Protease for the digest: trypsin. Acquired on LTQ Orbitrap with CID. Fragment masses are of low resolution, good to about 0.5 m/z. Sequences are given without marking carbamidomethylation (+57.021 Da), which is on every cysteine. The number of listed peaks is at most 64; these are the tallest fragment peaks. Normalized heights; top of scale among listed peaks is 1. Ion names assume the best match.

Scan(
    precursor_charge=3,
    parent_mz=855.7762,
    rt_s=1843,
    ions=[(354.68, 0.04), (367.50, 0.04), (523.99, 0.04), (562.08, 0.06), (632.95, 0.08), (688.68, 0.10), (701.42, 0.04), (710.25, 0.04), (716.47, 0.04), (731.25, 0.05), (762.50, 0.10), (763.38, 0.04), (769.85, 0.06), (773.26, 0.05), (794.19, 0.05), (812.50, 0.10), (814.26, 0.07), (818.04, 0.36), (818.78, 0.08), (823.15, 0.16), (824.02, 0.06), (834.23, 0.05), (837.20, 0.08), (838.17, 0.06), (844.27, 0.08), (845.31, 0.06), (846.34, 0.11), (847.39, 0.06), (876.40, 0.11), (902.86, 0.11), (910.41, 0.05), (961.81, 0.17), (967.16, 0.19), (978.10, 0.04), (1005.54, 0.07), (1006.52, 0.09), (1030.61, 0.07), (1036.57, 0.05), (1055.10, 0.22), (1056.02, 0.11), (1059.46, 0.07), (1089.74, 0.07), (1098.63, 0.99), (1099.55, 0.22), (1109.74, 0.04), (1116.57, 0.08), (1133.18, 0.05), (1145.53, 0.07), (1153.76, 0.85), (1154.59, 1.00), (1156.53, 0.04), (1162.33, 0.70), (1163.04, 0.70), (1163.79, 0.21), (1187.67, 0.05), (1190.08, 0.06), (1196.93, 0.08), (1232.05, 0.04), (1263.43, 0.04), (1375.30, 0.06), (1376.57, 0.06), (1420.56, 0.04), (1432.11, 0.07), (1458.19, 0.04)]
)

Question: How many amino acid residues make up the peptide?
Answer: 23 residues long.

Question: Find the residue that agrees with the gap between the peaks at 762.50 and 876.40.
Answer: Spacing 113.90 -> asparagine (N), residue mass 114.04.

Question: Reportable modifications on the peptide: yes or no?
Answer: Nope.

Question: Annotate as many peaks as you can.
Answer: y12++ = 688.68, y7 = 762.50, y7 isotope = 763.38, y22+++ = 818.04, y8 = 876.40, y17++ = 961.81, b17++ = 967.16, y9 = 1005.54, y19++ = 1055.10, b20++ = 1059.46, y20++ = 1098.63, b21++ or y10-NH3 = 1116.57, y21-H2O++ = 1153.76, y21++ = 1163.04

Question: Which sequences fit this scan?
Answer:
#1 LKQSGETSFLVLEKENEAGGLCR, probability 0.99

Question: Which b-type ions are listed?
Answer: b17 and b20.

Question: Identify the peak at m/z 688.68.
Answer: The peak at m/z 688.68 is assigned to y12++, which represents the last 12 residues (LEKENEAGGLCR), charge 2+.